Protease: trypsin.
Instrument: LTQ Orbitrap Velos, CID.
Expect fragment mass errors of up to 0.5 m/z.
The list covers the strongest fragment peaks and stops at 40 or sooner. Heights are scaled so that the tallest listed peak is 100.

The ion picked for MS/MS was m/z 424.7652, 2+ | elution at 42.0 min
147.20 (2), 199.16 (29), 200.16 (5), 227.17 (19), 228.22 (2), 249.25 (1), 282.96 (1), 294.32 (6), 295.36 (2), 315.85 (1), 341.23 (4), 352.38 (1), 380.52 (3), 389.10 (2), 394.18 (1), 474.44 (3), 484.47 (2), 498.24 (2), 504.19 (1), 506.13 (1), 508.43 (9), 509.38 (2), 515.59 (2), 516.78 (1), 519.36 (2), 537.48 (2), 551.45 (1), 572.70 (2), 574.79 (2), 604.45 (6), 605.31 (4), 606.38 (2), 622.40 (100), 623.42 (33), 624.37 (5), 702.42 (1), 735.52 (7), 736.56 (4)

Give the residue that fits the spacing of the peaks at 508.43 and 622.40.
Gap: 113.97 | Match: asparagine (N) | Residue mass: 114.04

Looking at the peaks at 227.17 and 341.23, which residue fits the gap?
Delta = 114.06; match: asparagine (N) (residue mass 114.04).

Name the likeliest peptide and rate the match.
LINTLFK
Assignment confidence: secure, 99%
Alternative assignments: none

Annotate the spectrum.
294.32	y(2)
508.43	y(4)
622.40	y(5)
735.52	y(6)
227.17	b(2)
341.23	b(3)
604.45	y(5)-H2O
199.16	a(2)
509.38	y(4) isotope
623.42	y(5) isotope